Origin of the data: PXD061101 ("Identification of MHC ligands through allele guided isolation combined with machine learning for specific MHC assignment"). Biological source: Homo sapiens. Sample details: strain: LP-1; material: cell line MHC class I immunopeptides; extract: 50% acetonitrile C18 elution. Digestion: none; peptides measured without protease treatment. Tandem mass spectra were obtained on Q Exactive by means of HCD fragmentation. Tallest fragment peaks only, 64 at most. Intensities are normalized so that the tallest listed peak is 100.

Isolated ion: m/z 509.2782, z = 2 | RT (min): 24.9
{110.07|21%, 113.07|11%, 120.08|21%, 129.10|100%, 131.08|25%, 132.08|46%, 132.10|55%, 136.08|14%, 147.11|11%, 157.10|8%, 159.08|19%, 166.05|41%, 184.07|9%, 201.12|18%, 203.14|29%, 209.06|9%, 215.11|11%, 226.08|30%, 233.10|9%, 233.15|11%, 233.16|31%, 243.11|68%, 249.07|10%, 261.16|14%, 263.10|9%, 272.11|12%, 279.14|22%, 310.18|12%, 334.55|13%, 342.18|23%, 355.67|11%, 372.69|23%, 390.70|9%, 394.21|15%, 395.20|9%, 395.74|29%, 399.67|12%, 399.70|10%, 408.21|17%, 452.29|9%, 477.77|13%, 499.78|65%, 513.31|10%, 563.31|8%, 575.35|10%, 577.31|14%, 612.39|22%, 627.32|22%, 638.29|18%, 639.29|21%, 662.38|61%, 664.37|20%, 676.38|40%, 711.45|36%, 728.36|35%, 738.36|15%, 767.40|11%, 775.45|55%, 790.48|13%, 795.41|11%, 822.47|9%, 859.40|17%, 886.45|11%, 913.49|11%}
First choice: NQVVRM[Oxidation]AAL, confident
Modifications: oxidation on M6
Chemical formula: C42H76N14O13S
Calculated mass: 1016.5437 Da
Explained intensity: 32%
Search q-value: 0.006
Peak identities:
132.10  y(1)
203.14  y(2)
577.31  y(5)
676.38  y(6)
775.45  y(7)
243.11  b(2)
342.18  b(3)
372.69  b(6)(2+)
408.21  b(7)(2+)
886.45  b(8)
513.31  y(5)-64
612.39  y(6)-64
711.45  y(7)-64
226.08  b(2)-17
399.70  b(7)-17(2+)
215.11  a(2)